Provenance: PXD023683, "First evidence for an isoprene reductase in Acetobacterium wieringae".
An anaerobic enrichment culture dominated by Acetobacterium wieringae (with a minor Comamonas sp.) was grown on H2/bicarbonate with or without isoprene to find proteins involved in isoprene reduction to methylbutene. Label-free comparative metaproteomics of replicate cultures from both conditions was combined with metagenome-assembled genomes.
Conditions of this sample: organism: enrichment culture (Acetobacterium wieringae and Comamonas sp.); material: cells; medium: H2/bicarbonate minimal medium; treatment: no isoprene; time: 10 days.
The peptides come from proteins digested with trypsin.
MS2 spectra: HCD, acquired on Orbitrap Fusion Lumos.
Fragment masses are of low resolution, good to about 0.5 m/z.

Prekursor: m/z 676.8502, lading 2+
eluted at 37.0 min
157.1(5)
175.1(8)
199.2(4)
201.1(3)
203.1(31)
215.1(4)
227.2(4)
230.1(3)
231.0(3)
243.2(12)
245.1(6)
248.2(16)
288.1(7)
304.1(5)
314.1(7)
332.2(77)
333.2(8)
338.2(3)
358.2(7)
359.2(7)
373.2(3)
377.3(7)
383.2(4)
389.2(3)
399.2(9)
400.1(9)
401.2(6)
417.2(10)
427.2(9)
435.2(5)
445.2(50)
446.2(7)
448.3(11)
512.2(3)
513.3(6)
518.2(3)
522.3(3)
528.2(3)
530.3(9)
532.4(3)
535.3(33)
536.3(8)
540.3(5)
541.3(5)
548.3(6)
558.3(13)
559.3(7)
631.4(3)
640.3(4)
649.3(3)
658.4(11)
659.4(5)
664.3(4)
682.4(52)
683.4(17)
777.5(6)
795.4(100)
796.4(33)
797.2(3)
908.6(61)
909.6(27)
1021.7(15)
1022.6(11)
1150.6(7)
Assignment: SDELILFSAETK
Posterior probability: 99%
Formula: C60H97N13O22
Calculated mass: 1351.6871 Da
Intensity explained: 78%
Backbone bonds with an ion: 9 of 11
Residues the ladder does not order: S1-D2, T11-K12
Fragment ions:
  175.1 a2
  203.1 b2
  230.1 y2-H2O
  248.2 y2
  304.1 a3
  314.1 b3-H2O
  332.2 b3
  377.3 y3
  417.2 a4
  427.2 b4-H2O
  445.2 b4
  446.2 b4 M+1
  448.3 y4
  518.2 y5-NH3
  530.3 a5
  535.3 y5
  536.3 y5 M+1
  540.3 b5-H2O
  558.3 b5
  664.3 y6-H2O
  682.4 y6
  683.4 y6 M+1
  777.5 y7-H2O
  795.4 y7
  796.4 y7 M+1
  908.6 y8
  909.6 y8 M+1
  1021.7 y9
  1022.6 y9 M+1
  1150.6 y10